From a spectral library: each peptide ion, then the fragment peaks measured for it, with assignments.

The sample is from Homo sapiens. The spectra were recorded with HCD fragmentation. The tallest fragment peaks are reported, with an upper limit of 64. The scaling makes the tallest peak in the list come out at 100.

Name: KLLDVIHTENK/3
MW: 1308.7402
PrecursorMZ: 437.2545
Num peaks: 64
110.072 47 immonium H
120.081 7
129.102 100 y1-H2O
130.086 12 y1-NH3
143.118 12
147.113 17 y1
159.076 10
171.113 7
172.072 7
175.119 11
187.107 8
197.165 25
199.181 32 internal LL-CO
201.123 8 internal LD-CO
225.160 10 b2-NH3
226.119 15
227.175 13 internal LL
229.119 16 internal LD
239.113 10 internal HT
244.130 8 y2-NH3
254.150 8
261.156 35 y2
273.119 7
277.656 8
314.656 21 y5^2
328.187 16 internal LDV
342.203 20 internal LLD
372.188 7 y3-H2O
413.274 8
417.245 8
420.732 8 y7^2
421.235 9
425.574 7
425.910 11
431.578 24 parent-NH3^3
453.270 17 b4-NH3
462.257 11
470.296 9 b4
472.289 11
473.292 13
478.246 13 y8^2
491.247 48 y4
500.211 7
525.787 7 y9-H2O^2
534.787 30 y9^2
552.341 13 b5-NH3
554.301 19
558.292 9
569.365 17 b5
582.823 7
584.355 13
591.329 15 y10^2
610.295 21 y5-H2O
628.304 56 y5
653.379 16
682.459 12
683.392 10
701.406 14
741.388 19 y6
772.438 15
840.451 11 y7
923.500 16
937.475 7 y8-H2O
955.484 31 y8
Assignment confidence: 99%

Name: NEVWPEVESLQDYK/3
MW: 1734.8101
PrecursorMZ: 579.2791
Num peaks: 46
110.071 23
120.081 29
124.558 9
129.102 48 y1-H2O
130.086 12 y1-NH3
132.081 7
136.076 57 immonium Y
137.235 7
147.113 17 y1
159.091 12 immonium W
173.129 14 internal SL-CO
173.700 10
199.072 13
199.180 11
200.139 12
201.123 25 internal SL
215.138 13
216.099 12 a2
217.137 22
227.102 30 internal PE
239.094 13
244.093 83 b2
245.131 12
253.129 16
274.014 18
282.181 12
284.009 46
286.157 11 internal VW
297.030 17
310.176 73 y2
343.162 100 b3
344.201 18
356.073 15
357.068 55
413.182 48 internal WPE
425.202 15 y3
441.148 12
529.238 51 b4
553.263 30 y4
666.359 15
753.374 98 y6
768.421 20
813.495 27
864.424 23
882.419 78 y7
1207.608 21
Assignment confidence: 99%

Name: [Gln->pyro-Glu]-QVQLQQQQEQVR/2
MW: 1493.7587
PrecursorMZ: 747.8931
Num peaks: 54
129.067 3
146.776 1
175.120 22 y1
183.114 7 a2
191.108 1
197.130 2
211.109 10 b2
214.158 1 internal QL-CO
216.734 1
225.127 2
228.136 2 internal VQ
240.099 3
242.151 8 internal QL
257.126 5 internal QQ
274.189 13 y2
311.174 3 a3
313.027 2
339.169 100 b3
342.987 1
352.201 2
353.186 3
368.158 2
370.212 7 internal QLQ
402.250 16 y3
405.856 3
424.258 9 a4
452.254 16 b4
464.216 2
469.288 2
481.239 1
497.756 2
513.263 8 y8-H2O^2
531.295 15 y4
548.645 2
561.787 2
580.312 3 b5
633.838 7 y10-H2O^2
642.324 3 y5-NH3
659.352 20 y5
660.345 2
683.803 2
716.239 2
730.714 2
769.398 4 y6-H2O
770.388 7 y6-NH3
787.411 29 y6
897.454 3 y7-H2O
898.451 11 y7-NH3
915.474 48 y7
1009.464 2
1026.498 10 y8-NH3
1043.530 31 y8
1090.010 2
1156.617 8 y9
Assignment confidence: 99%